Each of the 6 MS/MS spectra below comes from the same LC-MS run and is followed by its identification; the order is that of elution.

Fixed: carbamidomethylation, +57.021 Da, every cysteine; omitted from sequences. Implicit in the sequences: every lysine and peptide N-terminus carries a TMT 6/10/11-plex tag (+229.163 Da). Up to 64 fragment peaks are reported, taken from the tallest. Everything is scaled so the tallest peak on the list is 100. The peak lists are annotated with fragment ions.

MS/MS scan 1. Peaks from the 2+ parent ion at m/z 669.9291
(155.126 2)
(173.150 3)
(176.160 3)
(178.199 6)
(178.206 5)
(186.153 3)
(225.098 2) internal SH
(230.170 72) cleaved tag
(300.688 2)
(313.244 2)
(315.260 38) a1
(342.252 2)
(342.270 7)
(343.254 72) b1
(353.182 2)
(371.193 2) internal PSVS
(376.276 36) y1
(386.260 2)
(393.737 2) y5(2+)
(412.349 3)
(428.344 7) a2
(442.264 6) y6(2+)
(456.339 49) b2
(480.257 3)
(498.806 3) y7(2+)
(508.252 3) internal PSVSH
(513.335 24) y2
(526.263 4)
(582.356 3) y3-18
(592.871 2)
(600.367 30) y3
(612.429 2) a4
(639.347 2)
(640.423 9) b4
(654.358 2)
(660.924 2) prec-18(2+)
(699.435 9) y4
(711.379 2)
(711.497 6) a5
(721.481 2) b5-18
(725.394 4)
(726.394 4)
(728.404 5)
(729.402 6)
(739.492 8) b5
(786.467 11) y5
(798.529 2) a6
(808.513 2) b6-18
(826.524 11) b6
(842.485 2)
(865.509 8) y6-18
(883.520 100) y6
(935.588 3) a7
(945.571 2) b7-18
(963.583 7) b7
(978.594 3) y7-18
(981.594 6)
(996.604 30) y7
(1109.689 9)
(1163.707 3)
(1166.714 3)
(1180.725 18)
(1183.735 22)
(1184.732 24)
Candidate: ILPSVSHK (90%)

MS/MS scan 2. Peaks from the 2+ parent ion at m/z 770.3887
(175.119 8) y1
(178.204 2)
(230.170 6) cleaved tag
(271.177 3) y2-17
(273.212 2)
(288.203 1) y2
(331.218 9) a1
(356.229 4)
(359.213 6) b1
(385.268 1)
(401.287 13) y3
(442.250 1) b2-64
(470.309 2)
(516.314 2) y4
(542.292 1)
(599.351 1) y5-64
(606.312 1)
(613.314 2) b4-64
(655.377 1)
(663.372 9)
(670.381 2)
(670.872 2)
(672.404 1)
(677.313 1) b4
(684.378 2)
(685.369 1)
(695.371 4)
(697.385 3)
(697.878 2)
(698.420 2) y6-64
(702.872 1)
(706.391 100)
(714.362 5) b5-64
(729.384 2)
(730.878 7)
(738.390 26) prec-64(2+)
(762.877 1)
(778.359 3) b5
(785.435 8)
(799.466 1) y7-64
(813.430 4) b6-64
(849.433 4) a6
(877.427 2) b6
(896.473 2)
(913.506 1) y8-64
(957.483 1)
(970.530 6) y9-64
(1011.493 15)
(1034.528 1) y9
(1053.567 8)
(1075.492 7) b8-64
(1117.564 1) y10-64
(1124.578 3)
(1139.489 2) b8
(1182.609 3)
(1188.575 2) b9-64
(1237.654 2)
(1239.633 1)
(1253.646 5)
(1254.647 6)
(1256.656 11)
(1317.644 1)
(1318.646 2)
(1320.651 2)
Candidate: EM[Oxidation]GNTVM[Oxidation]DIIR (90%)

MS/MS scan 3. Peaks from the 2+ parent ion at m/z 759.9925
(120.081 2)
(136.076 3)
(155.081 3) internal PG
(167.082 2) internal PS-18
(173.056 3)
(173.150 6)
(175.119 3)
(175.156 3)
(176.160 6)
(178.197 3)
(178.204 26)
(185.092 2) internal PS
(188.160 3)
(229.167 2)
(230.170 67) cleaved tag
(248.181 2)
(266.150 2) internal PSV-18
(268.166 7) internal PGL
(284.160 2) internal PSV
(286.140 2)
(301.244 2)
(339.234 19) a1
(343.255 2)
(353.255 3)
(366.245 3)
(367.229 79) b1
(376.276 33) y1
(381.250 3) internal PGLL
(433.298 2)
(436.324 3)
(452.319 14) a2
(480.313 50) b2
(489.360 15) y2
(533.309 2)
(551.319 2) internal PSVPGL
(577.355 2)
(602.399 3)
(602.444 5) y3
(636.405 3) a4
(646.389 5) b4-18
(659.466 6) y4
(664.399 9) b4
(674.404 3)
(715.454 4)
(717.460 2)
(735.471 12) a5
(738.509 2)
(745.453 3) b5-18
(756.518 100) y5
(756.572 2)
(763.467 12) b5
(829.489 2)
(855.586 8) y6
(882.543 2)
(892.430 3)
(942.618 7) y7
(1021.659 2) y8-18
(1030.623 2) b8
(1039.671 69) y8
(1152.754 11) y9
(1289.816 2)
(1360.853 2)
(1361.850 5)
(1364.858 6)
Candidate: HLPSVPGLLK (99%)

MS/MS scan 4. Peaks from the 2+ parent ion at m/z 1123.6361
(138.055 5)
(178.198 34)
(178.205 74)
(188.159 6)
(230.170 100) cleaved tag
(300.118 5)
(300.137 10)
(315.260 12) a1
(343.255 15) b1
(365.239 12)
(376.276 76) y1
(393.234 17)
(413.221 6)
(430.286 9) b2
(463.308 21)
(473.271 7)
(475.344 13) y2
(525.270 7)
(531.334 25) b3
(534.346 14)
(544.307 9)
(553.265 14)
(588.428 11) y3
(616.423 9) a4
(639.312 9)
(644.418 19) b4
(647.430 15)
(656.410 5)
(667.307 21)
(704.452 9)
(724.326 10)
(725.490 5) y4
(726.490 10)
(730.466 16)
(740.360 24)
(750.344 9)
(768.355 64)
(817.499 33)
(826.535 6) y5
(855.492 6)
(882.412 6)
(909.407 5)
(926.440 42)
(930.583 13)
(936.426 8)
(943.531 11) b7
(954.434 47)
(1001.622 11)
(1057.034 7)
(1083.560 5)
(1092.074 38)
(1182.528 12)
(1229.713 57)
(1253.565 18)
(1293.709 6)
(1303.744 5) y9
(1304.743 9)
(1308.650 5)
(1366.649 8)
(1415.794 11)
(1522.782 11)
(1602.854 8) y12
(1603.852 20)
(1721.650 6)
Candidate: LSTLPSDFCGLTHLVK (99%)

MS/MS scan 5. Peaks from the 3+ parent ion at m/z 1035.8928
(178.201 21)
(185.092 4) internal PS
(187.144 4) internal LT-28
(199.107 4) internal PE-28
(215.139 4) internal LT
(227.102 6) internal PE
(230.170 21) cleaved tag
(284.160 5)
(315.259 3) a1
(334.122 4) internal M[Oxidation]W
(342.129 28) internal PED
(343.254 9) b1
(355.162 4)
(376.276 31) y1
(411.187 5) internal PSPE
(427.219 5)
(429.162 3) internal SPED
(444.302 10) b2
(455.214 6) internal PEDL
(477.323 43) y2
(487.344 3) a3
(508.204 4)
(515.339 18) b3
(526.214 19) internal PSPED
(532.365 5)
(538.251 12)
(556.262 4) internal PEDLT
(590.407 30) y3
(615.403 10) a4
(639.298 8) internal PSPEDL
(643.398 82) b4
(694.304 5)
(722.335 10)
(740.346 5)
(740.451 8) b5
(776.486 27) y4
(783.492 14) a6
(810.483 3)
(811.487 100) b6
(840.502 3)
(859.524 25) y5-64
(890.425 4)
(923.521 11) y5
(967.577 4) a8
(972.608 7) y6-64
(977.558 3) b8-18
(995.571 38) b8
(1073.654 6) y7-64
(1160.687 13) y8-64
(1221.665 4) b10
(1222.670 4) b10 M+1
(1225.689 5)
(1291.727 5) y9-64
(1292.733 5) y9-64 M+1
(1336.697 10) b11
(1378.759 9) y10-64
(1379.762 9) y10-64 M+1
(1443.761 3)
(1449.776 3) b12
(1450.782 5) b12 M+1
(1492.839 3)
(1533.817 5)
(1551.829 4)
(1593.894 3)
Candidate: LTAQPAPSPEDLTLSMSTIM[Oxidation]WLTK (98%)

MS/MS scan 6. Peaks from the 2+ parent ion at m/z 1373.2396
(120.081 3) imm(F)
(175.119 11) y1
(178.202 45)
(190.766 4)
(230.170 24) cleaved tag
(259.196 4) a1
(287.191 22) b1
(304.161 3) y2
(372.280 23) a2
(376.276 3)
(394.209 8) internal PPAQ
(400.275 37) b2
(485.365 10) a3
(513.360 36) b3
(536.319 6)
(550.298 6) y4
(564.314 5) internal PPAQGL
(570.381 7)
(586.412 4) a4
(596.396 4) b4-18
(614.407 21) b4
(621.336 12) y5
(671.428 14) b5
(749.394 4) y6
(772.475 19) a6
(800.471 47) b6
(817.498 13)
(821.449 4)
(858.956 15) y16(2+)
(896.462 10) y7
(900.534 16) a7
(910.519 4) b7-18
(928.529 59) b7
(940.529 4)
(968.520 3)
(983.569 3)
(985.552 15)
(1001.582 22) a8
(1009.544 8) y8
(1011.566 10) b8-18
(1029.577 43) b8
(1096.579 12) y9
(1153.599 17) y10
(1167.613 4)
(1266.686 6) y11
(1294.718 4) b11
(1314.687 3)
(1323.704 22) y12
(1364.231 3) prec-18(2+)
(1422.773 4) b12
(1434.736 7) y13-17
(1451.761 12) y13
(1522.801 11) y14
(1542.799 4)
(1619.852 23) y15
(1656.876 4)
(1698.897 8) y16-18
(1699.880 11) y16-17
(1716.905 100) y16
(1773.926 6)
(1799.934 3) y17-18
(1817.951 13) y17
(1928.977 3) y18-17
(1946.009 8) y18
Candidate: GLLTGEQTPPAQGLGSLFQAFVER (99%)

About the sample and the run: The sample analysed here came from Mus musculus. The sample: run type: fraction series; material: liver; genotype: Hlcs floxed; time: 24 h fasted; tmt mix: eGFP-injected control and iCre-injected Hlcs liver knockout; fraction: 12. Digestion was done with trypsin. Tandem mass spectra were obtained on Orbitrap Fusion Lumos by means of HCD fragmentation.